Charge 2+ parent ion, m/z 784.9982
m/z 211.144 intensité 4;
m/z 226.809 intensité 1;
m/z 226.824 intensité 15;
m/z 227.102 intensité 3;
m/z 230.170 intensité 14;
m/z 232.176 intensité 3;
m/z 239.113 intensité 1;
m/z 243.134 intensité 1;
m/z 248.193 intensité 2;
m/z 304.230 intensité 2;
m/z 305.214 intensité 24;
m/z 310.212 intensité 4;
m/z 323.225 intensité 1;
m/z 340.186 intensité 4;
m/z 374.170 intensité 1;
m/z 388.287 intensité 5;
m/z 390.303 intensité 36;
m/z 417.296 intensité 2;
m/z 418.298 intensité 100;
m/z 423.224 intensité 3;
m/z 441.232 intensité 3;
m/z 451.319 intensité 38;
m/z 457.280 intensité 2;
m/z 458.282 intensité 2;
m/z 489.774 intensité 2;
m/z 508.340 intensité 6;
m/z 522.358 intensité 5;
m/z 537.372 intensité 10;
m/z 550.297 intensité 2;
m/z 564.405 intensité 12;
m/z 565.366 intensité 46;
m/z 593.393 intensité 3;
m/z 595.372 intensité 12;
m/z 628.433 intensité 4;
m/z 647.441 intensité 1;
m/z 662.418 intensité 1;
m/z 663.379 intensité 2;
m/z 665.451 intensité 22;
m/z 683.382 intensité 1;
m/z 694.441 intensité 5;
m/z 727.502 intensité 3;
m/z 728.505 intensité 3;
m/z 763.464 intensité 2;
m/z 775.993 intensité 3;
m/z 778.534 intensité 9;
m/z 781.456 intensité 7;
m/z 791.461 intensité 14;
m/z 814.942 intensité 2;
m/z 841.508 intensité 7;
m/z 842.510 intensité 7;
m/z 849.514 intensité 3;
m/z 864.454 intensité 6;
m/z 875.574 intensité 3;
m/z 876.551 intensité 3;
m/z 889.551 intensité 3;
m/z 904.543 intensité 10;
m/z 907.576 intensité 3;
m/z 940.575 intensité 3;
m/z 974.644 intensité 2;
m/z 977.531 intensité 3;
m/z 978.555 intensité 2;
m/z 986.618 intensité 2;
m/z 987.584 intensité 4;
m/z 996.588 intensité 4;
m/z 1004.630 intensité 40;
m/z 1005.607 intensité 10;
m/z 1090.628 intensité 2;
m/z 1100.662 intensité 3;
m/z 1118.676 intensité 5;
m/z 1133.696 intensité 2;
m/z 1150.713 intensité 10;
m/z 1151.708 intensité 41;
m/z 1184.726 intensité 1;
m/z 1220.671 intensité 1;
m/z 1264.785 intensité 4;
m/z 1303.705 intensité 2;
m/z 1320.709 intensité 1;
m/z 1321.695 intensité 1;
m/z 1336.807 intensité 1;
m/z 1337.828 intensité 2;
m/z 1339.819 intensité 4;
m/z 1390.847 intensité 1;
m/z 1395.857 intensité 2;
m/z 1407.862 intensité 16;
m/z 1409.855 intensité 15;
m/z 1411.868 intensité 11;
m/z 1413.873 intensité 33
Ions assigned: [(451.319, "y1 +K(+304.21)"), (564.405, "y2 +I"), (665.451, "y3 +T"), (778.534, "y4 +I"), (907.576, "y5 +E"), (1004.630, "y6 +P"), (1151.708, "y7 +F"), (418.298, "b1 +(+304.21)-L"), (565.366, "b2 +F"), (662.418, "b3 +P"), (791.461, "b4 +E"), (904.543, "b5 +I"), (1118.676, "b7 +TI"), (647.441, "y3-H2O"), (986.618, "y6-H2O"), (1133.696, "y7-H2O"), (987.584, "b6-H2O"), (1100.662, "b7-H2O"), (390.303, "a1"), (537.372, "a2"), (763.464, "a4"), (876.551, "a5"), (775.993, "prec-H2O 2+"), (227.102, "int PE"), (243.134, "int EI"), (340.186, "int PEI"), (374.170, "int FPE"), (441.232, "int PEIT"), (305.214, "tag ion")]
Call: (+304.21)-LFPEITIK(+304.21)
Conf.: firm, 99%
Modifications: a TMTpro tag on the N-terminus and a TMTpro tag on K8; Chemical formula: C63[13C]14H127N11[15N]4O18; Explained intensity: 62%; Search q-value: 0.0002; Residues the ladder does not order: none

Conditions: Peptides were generated by digestion with trypsin. Tandem mass spectra were obtained on Orbitrap Fusion Lumos.